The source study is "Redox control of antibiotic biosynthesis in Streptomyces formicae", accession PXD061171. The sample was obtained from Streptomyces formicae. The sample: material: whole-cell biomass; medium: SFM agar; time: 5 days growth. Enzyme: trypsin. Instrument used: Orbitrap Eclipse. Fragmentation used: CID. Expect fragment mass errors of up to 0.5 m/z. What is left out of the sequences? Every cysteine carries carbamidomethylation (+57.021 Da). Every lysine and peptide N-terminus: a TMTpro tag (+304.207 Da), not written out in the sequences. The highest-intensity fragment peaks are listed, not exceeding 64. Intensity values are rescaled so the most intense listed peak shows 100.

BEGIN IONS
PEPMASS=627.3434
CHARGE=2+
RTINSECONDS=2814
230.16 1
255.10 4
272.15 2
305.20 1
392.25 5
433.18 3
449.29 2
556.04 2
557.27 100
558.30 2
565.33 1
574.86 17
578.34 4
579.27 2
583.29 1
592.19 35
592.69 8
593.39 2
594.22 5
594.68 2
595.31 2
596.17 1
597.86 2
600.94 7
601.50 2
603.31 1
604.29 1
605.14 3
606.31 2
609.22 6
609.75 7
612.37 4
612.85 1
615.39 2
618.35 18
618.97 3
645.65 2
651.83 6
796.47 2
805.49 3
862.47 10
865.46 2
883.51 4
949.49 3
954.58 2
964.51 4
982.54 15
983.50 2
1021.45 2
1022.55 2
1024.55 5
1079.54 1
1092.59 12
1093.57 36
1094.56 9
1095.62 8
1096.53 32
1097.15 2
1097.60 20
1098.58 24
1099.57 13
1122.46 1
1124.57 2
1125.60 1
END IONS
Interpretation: SGPSYSVPR
Confidence: 0.90
Elemental formula: C49[13C]7H89N13[15N]2O17 | Intensity explained: 15% | Bond coverage: 5 of 8 | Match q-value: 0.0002 | Protein match: Membrane protein (KY5_1898c, A0A291Q5Y3) | Organism: Streptomyces formicae | Order not fixed by the main ion series: P3-Y5, P8-R9
What each peak is:
255.10,y2-17
272.15,y2
392.25,b1
449.29,b2
618.35,precursor-18(2+)
796.47,b5
805.49,y7
862.47,y8
865.46,b6-18
883.51,b6
964.51,b7-18
982.54,b7
983.50,b7+i